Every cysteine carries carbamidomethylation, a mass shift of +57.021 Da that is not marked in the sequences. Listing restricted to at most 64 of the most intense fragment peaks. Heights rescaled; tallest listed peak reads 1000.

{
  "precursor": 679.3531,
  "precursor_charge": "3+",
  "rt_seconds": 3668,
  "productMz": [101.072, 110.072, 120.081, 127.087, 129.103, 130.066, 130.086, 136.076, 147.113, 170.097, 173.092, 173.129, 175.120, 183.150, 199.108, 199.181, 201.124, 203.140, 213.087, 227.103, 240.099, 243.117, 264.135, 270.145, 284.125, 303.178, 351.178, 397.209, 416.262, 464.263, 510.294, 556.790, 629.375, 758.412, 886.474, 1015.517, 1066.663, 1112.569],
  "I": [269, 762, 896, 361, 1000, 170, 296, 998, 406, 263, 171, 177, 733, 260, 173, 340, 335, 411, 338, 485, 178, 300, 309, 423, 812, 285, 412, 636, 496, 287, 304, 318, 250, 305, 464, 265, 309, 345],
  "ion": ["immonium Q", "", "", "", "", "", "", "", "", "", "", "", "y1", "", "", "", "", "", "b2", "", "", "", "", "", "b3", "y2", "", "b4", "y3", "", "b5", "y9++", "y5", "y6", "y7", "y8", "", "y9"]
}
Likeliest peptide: DPALLEGDLPEQENVLQR - 0.99
Monoisotopic mass: 2035.0222 Da; Error: +7.5 ppm; Backbone bonds with an ion: 12 of 17; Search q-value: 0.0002; Protein: Perilipin (PLIN1, F6ZV00); Position in protein: 6-23; Neutral mass: 2035.037 Da; Order taken from the database: D1-P2, E6-L9, N14-V15

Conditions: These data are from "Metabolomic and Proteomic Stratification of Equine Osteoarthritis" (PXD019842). Source organism: Equus caballus. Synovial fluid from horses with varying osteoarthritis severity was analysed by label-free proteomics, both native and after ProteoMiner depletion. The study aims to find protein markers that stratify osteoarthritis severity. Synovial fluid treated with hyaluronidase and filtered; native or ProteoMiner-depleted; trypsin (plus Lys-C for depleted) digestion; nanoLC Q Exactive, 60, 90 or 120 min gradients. The sample: material: synovial fluid; extract: ProteoMiner depleted. The digest was prepared with trypsin. The instrument used was Q Exactive.